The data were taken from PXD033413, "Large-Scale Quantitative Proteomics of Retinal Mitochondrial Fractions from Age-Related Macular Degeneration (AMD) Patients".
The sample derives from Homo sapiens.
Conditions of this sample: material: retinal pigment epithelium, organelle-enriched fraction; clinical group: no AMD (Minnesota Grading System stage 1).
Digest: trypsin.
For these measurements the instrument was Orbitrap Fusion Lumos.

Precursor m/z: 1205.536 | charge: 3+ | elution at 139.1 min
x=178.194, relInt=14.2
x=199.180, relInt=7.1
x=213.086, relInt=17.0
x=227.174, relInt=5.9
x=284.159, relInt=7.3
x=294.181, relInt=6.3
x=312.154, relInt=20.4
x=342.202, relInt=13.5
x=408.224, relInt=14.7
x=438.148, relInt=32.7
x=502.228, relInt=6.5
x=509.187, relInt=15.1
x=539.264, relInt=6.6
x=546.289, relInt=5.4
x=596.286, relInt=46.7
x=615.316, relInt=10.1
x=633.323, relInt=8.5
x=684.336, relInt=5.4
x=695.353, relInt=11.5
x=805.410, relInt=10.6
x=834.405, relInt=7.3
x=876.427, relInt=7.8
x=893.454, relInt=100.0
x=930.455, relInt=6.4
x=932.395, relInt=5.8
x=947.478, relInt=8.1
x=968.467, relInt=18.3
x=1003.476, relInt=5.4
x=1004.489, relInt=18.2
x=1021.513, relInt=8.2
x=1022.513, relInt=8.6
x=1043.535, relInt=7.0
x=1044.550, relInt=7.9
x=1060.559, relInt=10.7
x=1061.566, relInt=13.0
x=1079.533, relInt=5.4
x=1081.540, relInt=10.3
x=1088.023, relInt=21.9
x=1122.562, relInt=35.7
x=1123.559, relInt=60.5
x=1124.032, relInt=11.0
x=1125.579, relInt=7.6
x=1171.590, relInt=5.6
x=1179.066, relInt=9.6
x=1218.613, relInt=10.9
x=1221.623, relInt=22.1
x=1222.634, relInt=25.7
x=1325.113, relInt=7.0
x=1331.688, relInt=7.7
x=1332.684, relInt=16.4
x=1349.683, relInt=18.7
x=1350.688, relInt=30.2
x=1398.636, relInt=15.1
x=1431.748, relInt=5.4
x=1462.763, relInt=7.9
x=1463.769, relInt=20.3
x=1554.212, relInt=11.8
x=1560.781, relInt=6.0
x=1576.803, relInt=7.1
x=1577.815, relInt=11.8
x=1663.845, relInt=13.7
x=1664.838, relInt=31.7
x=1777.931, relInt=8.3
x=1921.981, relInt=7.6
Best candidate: C(+39.99)FFAPDVFNC(+57.02)QAPDTGNMEVLHLYGSEEQKK, 0.40
Identified fragments:
m/z 312.154: internal PDV
m/z 342.202: internal EVL
m/z 438.148: b3
m/z 509.187: b4
m/z 805.410: y7
m/z 968.467: y8
m/z 1081.540: y9
m/z 1088.023: y19²⁺
m/z 1123.559: y20²⁺
m/z 1179.066: y21-NH3²⁺
m/z 1218.613: y10
m/z 1331.688: y11